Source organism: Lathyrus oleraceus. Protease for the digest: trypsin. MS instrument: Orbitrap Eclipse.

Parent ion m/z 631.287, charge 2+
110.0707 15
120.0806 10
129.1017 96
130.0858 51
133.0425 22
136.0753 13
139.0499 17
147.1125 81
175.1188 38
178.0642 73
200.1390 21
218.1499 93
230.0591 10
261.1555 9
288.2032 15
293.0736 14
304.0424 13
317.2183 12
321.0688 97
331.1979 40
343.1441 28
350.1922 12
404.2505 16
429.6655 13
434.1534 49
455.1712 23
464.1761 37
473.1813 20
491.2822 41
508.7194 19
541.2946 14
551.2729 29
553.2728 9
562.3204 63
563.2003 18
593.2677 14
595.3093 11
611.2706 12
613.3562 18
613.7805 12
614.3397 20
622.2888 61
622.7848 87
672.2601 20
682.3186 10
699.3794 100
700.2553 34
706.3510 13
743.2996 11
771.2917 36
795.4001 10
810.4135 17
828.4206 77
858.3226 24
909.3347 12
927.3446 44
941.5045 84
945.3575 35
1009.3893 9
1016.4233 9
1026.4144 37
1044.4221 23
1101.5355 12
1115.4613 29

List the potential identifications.
C(cam)C(cam)LEHASSVAK - secure

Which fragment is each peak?
immonium H at 110.0707 | y1-H2O at 129.1017 | y1-NH3 at 130.0858 | a1 at 133.0425 | y1 at 147.1125 | y2-H2O at 200.1390 | y2 at 218.1499 | a2 at 293.0736 | y3 at 317.2183 | b2 at 321.0688 | y7^2+ at 350.1922 | y4 at 404.2505 | b7^2+ at 429.6655 | b3 at 434.1534 | b8-H2O^2+ at 464.1761 | b8^2+ at 473.1813 | y5 at 491.2822 | y10^2+ at 551.2729 | y6 at 562.3204 | b4 at 563.2003 | a5 at 672.2601 | y7 at 699.3794 | b5 at 700.2553 | a6 at 743.2996 | b6 at 771.2917 | y8-H2O at 810.4135 | y8 at 828.4206 | b7 at 858.3226 | b8-H2O at 927.3446 | y9 at 941.5045 | b8 at 945.3575 | a9 at 1016.4233 | b9-H2O at 1026.4144 | b9 at 1044.4221 | y10 at 1101.5355 | b10 at 1115.4613

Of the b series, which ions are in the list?
b2, b3, b4, b5, b6, b7, b8, b9 and b10.

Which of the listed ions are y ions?
y1, y2, y3, y4, y5, y6, y7, y8, y9 and y10.

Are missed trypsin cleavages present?
Missed cleavages: none.

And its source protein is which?
RuBisCO large subunit-binding protein subunit beta, chloroplastic (P08927, Pisum sativum), residues 553 to 563.